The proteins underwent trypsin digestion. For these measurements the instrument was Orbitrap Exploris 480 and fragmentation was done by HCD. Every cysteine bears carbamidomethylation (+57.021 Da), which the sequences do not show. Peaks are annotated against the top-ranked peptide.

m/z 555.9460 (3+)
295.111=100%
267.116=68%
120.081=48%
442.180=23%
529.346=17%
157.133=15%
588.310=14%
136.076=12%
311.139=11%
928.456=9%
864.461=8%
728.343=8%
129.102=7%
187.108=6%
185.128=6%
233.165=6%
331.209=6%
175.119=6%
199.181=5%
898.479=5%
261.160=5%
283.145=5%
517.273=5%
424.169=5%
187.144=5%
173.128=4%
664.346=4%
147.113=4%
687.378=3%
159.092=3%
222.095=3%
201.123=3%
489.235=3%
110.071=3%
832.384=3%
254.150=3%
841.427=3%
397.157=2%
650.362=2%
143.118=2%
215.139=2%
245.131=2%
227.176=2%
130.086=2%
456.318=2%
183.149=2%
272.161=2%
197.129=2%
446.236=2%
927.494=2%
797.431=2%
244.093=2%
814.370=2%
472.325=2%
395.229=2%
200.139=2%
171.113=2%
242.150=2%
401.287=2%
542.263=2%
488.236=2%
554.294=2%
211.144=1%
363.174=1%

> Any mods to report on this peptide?
No modification to report.

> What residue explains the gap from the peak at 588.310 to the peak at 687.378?
Gap: 99.068 | Match: valine (V) | Residue mass: 99.068

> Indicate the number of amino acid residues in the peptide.
A total of 15 residues.

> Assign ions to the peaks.
175.119: y1, 331.209: y3, 446.236: y4, 517.273: y5, 588.310: y6, 687.378: y7, 554.294: b5, 832.384: b7, 814.370: b7-H2O, 242.150: VAA internal, 244.093: ADG internal, 489.235: PLYD internal, 120.081: immonium F, 136.076: immonium Y

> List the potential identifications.
QNTPLYDFVAADGVR (confidence 99%)

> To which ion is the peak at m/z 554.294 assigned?
m/z 554.294 is identified as b5, representing the first 5 residues (QNTPL), charge 1+.

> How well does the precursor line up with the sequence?
Theoretical m/z = 555.9459, thus error = +0.2 ppm.

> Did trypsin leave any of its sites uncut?
None were missed.